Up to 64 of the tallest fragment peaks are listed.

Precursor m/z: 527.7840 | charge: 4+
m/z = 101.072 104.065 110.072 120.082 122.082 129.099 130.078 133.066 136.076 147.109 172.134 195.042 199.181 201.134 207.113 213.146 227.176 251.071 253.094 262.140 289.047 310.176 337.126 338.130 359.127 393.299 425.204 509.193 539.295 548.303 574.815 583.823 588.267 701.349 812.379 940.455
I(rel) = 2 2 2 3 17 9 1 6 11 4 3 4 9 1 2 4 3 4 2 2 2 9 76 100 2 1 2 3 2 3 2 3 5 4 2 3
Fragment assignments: 101.072: imm Q, 110.072: imm H, 120.082: imm F, 136.076: imm Y, 199.181: a(2), 227.176: b(2), 310.176: y(2), 425.204: y(3), 539.295: b(10)-H2O++, 548.303: b(10)++, 574.815: b(11)-H2O++, 583.823: b(11)++, 588.267: y(4), 701.349: y(5), 812.379: y(6)-NH3
Match: IISFKAPHNSAIQLYDYK (good, 90%)
Theoretical neutral mass: 2107.1102 Da; Precursor error: -1.6 ppm; Intensity explained: 20%; Cleavages seen: 7 of 17; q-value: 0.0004; Observed mass: 2107.107 Da; Residues the ladder does not order: S3-S10, I12-Q13, Y17-K18

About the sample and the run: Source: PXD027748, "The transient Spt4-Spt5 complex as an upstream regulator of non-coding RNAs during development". The specimen is from Paramecium tetraurelia. Sample conditions: material: whole-cell extract; time: beginning of sexual cycle (meiosis); medium: WGP medium, then starved; extract: anti-FLAG immunoprecipitate. Digestion: trypsin. Acquired on Q Exactive.